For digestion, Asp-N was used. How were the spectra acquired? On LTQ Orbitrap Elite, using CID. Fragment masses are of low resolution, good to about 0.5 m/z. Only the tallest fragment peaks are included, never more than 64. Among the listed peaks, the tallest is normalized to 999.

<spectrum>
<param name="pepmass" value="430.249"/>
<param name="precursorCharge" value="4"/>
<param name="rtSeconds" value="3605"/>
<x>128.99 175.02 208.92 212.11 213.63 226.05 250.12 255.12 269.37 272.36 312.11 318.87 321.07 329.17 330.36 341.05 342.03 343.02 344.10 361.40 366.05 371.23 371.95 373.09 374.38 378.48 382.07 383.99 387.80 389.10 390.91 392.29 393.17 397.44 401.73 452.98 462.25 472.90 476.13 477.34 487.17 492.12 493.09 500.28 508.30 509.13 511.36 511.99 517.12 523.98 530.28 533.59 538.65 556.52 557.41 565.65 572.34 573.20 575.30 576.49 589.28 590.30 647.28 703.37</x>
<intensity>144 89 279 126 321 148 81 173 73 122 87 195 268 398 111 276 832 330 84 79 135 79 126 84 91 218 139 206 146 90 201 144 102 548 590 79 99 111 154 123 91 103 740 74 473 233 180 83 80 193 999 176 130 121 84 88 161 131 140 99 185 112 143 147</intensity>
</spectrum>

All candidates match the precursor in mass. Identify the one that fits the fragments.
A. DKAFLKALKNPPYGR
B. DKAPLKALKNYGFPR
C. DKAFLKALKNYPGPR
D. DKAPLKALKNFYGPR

Candidate C, DKAFLKALKNYPGPR. b and y ion matches: 12 for A, 5 for B, 16 for C and 5 for D.

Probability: 0.99
Peak assignments: 175.02 = y1, 213.63 = y4^2, 329.17 = y3, 387.80 = b7^2, 462.25 = b4, 472.90 = y8^2, 508.30 = y9^2 or b9^2, 565.65 = b10^2, 572.34 = y10^2 or y5-NH3, 575.30 = b5, 589.28 = y5, 703.37 = y6 or b6